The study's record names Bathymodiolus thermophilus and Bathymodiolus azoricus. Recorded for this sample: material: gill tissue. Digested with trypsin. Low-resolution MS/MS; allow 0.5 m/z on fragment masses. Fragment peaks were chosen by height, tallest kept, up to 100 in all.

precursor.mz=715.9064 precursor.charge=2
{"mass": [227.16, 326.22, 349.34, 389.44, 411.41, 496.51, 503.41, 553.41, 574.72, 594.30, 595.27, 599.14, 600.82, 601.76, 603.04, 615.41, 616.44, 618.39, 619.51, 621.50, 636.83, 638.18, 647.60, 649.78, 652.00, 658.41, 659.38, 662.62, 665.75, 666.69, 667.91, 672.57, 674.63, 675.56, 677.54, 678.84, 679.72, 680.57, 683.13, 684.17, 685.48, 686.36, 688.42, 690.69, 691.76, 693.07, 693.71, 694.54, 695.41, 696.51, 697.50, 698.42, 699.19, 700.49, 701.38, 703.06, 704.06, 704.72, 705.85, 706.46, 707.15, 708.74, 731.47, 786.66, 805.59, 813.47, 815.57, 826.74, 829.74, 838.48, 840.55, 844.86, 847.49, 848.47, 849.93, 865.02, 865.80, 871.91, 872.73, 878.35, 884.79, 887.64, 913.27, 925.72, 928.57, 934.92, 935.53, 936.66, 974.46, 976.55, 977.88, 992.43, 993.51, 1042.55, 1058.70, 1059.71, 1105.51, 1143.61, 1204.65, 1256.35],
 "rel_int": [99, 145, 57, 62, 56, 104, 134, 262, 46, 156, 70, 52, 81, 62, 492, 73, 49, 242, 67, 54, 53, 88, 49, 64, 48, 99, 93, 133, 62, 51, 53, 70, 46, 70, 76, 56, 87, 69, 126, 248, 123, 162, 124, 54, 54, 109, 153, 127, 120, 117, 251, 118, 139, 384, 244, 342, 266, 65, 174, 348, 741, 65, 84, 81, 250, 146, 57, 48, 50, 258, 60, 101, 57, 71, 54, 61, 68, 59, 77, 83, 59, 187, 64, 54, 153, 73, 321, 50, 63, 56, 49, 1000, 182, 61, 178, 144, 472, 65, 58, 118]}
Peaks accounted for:
y9	992.43
parent-H2O++	707.15
y11++	603.04
y10	1105.51
b7	700.49
y8	935.53
b6	553.41
y5	618.39
y9 13C	993.51
b9	928.57
b8	813.47
b3	326.22
y4	503.41
b5	496.51
b2	227.16
y6	731.47
y7	878.35
y5 13C	619.51
b11	1143.61
y9-H2O	974.46
y3	389.44
b10	1042.55
y11	1204.65
a4	411.41
y8 13C	936.66
Plausible peptides:
1. LLVLGGM[Oxidation]IDNTIR: 0.99
Modifications: oxidation on M7
Elemental formula: C62H111N17O19S
Theoretical neutral mass: 1429.7963 Da
Precursor error: +1.4 ppm
Explained intensity: 41%
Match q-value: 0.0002
Residues whose order the peaks leave open: I12-R13